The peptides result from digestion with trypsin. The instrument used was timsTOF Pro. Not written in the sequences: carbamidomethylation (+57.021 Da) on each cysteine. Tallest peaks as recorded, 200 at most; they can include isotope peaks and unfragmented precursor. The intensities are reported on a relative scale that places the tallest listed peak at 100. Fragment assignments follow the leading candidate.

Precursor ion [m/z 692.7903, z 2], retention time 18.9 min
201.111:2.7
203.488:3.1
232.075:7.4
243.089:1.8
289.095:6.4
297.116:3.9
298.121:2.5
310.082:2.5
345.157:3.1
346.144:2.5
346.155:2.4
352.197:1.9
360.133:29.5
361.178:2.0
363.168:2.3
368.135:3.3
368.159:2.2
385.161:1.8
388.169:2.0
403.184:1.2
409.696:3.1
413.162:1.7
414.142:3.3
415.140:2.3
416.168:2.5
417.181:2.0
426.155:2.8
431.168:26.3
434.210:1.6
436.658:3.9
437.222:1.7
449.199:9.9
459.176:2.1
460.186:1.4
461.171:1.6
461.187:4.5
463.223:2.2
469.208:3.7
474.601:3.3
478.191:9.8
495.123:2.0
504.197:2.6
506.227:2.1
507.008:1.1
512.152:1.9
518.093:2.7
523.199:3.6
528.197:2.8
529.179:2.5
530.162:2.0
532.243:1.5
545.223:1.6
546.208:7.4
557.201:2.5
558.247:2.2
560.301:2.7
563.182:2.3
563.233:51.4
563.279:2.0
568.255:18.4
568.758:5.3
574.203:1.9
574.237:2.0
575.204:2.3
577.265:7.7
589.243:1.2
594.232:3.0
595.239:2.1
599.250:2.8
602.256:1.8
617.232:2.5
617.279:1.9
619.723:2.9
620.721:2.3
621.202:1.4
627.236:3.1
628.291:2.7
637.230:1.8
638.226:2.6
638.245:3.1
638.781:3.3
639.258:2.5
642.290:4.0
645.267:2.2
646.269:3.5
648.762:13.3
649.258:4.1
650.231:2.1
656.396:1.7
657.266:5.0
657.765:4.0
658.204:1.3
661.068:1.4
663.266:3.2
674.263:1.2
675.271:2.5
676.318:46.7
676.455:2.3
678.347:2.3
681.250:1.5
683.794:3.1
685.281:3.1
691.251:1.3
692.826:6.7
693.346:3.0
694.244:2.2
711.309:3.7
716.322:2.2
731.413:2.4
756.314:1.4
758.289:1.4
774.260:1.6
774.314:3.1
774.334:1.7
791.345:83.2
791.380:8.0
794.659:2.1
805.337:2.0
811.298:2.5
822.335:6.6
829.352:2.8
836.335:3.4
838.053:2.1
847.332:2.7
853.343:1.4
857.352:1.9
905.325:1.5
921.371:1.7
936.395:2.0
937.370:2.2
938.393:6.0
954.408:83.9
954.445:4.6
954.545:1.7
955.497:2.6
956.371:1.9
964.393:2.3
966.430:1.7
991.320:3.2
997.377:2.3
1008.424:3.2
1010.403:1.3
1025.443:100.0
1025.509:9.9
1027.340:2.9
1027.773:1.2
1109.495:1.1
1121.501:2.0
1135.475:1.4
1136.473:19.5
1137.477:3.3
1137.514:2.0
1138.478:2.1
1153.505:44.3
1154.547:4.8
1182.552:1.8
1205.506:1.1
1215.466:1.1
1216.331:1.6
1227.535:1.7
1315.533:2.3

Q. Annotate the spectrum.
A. 563.233 y_4, 676.318 y_5 +I, 791.345 y_6 +D, 954.408 y_7 +Y, 1025.443 y_8 +A, 1153.505 y_9 +Q, 657.266 y_10^2 +C, 232.075 b_2 +AC, 360.133 b_3 +Q, 431.168 b_4 +A, 594.232 b_5 +Y, 822.335 b_7 +DI, 936.395 b_8 +N, 545.223 y_4-H2O, 546.208 y_4-NH3, 774.314 y_6-NH3, 937.370 y_7-NH3, 1008.424 y_8-NH3, 1136.473 y_9-NH3, 568.255 y_9-H2O^2, 648.762 y_10-NH3^2, 413.162 b_4-H2O, 414.142 b_4-NH3, 289.095 int CQ, 363.168 int QAY, 478.191 int QAYD, 506.227 int YDIN, 523.199 int CQAY, 568.758 y_9-H2O^2 13C, 595.239 b_5 13C, 649.258 y_10-NH3^2 13C, 657.765 y_10^2 13C, 1137.477 y_9-NH3 13C, 1138.478 y_9-NH3 13C2

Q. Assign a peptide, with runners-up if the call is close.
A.
* ACQAYDINCNR (prob. 0.99)

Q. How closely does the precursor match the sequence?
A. Expected m/z 692.7903; deviation +0.1 ppm.

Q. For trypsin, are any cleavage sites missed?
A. It has none.